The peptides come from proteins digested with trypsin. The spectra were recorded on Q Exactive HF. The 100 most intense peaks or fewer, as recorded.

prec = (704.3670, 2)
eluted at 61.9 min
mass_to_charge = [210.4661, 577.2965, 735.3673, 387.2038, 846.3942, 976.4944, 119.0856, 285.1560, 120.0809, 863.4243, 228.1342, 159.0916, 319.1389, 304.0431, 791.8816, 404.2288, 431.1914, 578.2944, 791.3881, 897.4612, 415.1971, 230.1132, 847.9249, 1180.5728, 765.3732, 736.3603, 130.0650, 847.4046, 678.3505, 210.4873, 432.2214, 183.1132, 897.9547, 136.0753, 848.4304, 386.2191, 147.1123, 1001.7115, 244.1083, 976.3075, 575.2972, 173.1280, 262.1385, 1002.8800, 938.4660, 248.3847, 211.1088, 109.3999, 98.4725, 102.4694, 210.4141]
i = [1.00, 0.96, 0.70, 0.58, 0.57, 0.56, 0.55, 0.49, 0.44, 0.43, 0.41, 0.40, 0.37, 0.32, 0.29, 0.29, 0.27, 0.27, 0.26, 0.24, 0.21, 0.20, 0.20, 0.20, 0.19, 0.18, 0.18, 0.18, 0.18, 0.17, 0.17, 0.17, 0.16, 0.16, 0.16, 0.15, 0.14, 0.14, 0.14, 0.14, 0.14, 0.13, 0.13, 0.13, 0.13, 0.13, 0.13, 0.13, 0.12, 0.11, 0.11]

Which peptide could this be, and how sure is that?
{"LNGFIQGTPFADK": "very high, 99%"}

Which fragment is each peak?
147.1123: y1+, 262.1385: y2+, 577.2965: y5+, 678.3505: y6+, 735.3673: y7+, 863.4243: y8+, 976.4944: y9+, 228.1342: b2+, 285.1560: b3+, 432.2214: b4+, 846.3942: y8-NH3+, 211.1088: b2-NH3+, 415.1971: b4-NH3+, 404.2288: a4+, 319.1389: int NGF, 431.1914: int PFAD, 120.0809: imm(F), 578.2944: y5+ 13C, 847.4046: y8-NH3+ 13C

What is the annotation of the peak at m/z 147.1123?
That's y1+ at m/z 147.1123, in other words the last residue (K), charge 1+.

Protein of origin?
Superoxide dismutase [Fe] (SOD2, A0A125YNW0), residues 123 to 135.

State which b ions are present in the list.
b2, b3 and b4.

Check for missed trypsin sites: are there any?
No site was missed.